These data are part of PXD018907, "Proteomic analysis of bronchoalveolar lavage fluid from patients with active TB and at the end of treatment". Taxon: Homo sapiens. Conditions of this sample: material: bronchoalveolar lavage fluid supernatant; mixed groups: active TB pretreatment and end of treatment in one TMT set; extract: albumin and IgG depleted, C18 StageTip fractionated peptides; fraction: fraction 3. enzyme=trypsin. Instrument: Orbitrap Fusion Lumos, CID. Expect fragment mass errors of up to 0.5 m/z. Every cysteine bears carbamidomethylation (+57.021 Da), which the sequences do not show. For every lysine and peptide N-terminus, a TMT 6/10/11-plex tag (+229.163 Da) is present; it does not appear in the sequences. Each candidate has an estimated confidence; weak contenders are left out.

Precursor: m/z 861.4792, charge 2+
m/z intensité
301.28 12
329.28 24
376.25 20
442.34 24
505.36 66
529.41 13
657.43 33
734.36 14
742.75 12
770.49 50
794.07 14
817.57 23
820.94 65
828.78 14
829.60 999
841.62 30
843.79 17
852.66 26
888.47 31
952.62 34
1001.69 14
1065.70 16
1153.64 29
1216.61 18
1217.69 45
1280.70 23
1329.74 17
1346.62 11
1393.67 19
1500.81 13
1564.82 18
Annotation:
376.25: y1 +K
505.36: y2 +E
734.36: y4 +ND
952.62: y6 +AM(ox)
1280.70: y9 +SQI
329.28: b1 +V
442.34: b2 +I
529.41: b3 +S
657.43: b4 +Q
770.49: b5 +I
841.62: b6 +A
1217.69: b9 +M(ox)ND
1346.62: b10 +E
1329.74: b10-NH3
301.28: a1
852.66: parent-H2O++
Peptide call: VISQIAM(ox)NDEK (confident)
Observed mass: 1720.944 Da